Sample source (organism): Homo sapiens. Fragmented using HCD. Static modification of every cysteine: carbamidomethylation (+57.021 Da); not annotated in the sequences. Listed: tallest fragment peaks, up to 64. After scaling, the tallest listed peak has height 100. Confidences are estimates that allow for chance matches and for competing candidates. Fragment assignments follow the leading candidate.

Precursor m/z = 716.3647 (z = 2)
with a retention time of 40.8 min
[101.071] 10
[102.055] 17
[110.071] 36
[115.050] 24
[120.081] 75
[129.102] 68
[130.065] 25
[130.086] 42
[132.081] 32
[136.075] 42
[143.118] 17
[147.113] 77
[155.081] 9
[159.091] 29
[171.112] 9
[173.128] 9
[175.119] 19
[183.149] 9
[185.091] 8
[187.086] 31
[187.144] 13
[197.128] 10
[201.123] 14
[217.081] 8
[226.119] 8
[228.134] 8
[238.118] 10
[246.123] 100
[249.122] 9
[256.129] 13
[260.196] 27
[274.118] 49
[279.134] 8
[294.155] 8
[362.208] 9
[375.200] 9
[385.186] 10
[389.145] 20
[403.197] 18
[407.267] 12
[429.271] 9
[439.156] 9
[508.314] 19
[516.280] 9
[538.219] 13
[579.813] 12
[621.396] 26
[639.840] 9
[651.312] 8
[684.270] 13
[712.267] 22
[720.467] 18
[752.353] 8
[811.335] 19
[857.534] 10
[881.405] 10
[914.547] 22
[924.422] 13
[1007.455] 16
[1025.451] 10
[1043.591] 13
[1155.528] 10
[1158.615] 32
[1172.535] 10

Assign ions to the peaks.
147.113: y1
260.196: y2
407.267: y3
508.314: y4
621.396: y5
720.467: y6
857.534: y7
429.271: y7++
914.547: y8
1043.591: y9
1158.615: y10
579.813: y10++
274.118: b2
389.145: b3
712.267: b6
811.335: b7
924.422: b8
1172.535: b10
129.102: y1-H2O
130.086: y1-NH3
1007.455: b9-H2O
246.123: a2
684.270: a6
249.122: int(TF)
294.155: int(GHV)
362.208: int(LTF)
439.156: int(DEGH)
102.055: immonium E
110.071: immonium H
120.081: immonium F
159.091: immonium W

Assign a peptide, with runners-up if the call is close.
SWDEGHVLTFLK - 0.99

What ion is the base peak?
The ion a2 gives the peak at m/z 246.123; it corresponds to the first 2 residues (SW), charge 1+, minus CO.

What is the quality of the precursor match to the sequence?
Against the calculated m/z of 716.3670, the error is -3.2 ppm.